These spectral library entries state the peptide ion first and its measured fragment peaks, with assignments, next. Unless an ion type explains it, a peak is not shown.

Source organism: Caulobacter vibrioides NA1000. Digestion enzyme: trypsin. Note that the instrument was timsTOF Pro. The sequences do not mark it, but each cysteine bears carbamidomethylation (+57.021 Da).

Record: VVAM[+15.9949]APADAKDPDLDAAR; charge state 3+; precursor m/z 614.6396
270.177 = 3 = b3 / 415.193 = 1 = y4-NH3 / 417.213 = 5 = b4 / 460.256 = 1 = a5 / 488.256 = 2 = b5 / 500.753 = 1 = y9²⁺ / 536.279 = 3 = y10²⁺ / 545.301 = 6 = y5
581.616 = 6 = y17³⁺ / 608.634 = 2 = precursor-H2O³⁺ / 629.310 = 3 = y12²⁺ / 660.332 = 5 = y6 / 757.382 = 19 = y7 / 871.924 = 2 = y17²⁺ / 872.412 = 16 = y8 / 1000.501 = 2 = y9
1071.547 = 2 = y10 / 1186.564 = 7 = y11 / 1337.634 = 4 = y13-NH3 / 1354.661 = 49 = y13 / 1425.697 = 37 = y14 / 1508.731 = 3 = y15-CH4SO / 1572.735 = 21 = y15 / 1579.765 = 11 = y16-CH4SO
1643.764 = 100 = y16 / 1841.906 = 39 = precursor
Confidence: firm

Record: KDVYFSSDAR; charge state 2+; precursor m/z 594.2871
244.126 = 4 = b2 / 246.154 = 4 = y2 / 315.200 = 5 = a3 / 343.197 = 3 = b3 / 535.250 = 9 = y5 / 585.286 = 5 = precursor-H2O²⁺ / 585.768 = 13 = precursor-NH3²⁺ / 682.308 = 35 = y6
845.380 = 22 = y7 / 924.406 = 2 = b8-H2O / 942.415 = 15 = b8 / 1059.478 = 21 = y9 / 1187.570 = 100 = precursor
Confidence: firm